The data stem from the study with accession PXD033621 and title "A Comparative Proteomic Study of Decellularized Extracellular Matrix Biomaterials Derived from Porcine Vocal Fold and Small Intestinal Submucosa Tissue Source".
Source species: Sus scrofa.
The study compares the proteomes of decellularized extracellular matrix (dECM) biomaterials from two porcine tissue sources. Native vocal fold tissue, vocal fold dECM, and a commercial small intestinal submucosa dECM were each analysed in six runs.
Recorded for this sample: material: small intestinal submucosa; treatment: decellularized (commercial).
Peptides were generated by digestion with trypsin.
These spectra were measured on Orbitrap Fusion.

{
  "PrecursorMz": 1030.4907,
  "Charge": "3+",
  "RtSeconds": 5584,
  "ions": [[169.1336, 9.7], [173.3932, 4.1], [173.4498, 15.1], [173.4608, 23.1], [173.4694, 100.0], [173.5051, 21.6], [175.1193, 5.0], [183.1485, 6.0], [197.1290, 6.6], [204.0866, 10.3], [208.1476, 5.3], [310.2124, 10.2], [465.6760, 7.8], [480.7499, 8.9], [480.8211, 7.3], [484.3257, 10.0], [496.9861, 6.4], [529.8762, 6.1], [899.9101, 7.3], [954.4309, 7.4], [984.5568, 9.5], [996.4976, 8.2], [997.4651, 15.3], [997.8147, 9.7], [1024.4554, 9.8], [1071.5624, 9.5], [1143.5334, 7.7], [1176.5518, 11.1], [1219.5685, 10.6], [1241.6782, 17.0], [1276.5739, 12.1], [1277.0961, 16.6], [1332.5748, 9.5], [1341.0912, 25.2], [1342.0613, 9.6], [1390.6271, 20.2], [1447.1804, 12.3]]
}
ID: VPIVENSEC[Carboxymethyl]DM[Oxidation]QYH[Oxidation]LGLSTGDNIPIVR, 35%
What each peak is:
- 169.1336: a2+
- 175.1193: y1+
- 197.1290: b2+
- 310.2124: b3+
- 484.3257: y4+
- 984.5568: y9+
- 997.4651: y26+++
- 1071.5624: y10+
- 1219.5685: y21++
- 1241.6782: y12+
- 1276.5739: y22++
- 1332.5748: y23-NH3++
- 1341.0912: y23++
- 1390.6271: y24++
- 1447.1804: y25++